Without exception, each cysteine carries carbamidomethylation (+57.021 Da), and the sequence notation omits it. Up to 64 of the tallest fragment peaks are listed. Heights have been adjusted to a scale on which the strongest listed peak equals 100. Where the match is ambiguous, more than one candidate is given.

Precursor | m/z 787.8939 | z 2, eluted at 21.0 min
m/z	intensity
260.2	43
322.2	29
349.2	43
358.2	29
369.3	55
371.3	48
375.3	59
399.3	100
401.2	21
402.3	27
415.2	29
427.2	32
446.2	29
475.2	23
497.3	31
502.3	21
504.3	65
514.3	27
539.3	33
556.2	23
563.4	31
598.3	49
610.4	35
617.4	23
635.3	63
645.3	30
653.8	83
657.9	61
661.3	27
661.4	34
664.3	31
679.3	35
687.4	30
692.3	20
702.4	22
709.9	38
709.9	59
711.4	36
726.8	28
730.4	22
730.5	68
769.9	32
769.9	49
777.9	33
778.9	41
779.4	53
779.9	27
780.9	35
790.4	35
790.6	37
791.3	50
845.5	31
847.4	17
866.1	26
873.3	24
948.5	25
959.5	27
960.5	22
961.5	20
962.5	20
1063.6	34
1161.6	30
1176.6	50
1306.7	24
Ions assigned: y(2) +IK at 260.2, y(3) +D at 375.3, y(4) +E at 504.3, y(5) +L at 617.4, y(6) +L at 730.5, y(7) +D at 845.5, y(8) +D at 960.5, y(10) +DT at 1176.6, y(12)^2 +IE at 709.9, b(4) at 399.3, b(5) +D at 514.3, b(7) +TD at 730.4, y(3)-17 at 358.2, a(4) at 371.3, a(7) at 702.4, p-18^2 at 778.9
Match: VGIEDTDDLLEDIK (very high, 99%)
Modifications: none
Molecular formula: C67H111N15O28
Mass error: +0.6 ppm
Bonds covered: 10 of 13
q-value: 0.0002
Protein: Cystathionine gamma-lyase (CYS3, P31373)
Observed mass: 1573.773 Da
Cleavage: one end was not made by the enzyme
Order not fixed by the main ion series: V1-G2, I3-E4, I13-K14

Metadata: Biological source: Saccharomyces cerevisiae. The digesting enzyme was trypsin. Fragments were measured at unit resolution, so match them within 0.5 m/z.